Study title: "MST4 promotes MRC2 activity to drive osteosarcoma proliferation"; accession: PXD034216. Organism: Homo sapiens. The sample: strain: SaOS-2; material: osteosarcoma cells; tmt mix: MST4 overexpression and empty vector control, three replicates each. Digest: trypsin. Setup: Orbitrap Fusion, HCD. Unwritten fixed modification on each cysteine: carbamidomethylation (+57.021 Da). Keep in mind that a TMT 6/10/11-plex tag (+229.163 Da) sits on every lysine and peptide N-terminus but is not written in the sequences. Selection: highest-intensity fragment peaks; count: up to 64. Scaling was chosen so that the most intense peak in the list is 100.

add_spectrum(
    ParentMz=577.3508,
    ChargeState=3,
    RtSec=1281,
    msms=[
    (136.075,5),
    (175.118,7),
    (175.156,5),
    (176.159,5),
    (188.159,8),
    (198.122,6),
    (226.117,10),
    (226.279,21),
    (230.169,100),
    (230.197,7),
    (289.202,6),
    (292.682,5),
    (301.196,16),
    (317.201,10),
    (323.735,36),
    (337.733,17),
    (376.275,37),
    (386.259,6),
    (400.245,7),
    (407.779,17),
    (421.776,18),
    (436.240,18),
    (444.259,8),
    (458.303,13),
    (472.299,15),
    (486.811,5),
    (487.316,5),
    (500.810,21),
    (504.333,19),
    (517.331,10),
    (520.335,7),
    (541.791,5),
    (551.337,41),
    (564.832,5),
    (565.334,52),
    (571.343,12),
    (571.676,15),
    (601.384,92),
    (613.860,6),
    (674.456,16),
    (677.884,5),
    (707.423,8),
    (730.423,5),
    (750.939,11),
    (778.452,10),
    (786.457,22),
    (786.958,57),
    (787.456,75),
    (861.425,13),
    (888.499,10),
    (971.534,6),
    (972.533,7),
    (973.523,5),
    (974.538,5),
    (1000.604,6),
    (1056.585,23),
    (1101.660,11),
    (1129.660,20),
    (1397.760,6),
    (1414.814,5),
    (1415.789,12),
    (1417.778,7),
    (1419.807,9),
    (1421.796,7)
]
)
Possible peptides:
1. SKPATGEPQK: 0.99
PTMs: only the fixed ones; Intensity explained: 62%; Backbone bonds with an ion: 9 of 9; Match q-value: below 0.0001; Taxon: Homo sapiens; Order not shown by the fragments: none
Ion assignments: PQ-CO internal (198.122), PQ internal (226.117), intact tag (230.169), a1 (289.202), y3-NH3++ (292.682), y3++ (301.196), b1 (317.201), b2++ (337.733), y1 (376.275), b3++ (386.259), b4++ (421.776), y6-NH3++ (436.240), b5++ (472.299), b6++ (500.810), y2 (504.333), b7++ (565.334), precursor-H2O+++ (571.343), precursor-NH3+++ (571.676), y3 (601.384), b8++ (613.860), b2 (674.456), b9++ (677.884), y9++ (707.423), y4 (730.423), y5 (787.456), y6 (888.499), b6 (1000.604), y8 (1056.585), a7 (1101.660), b7 (1129.660)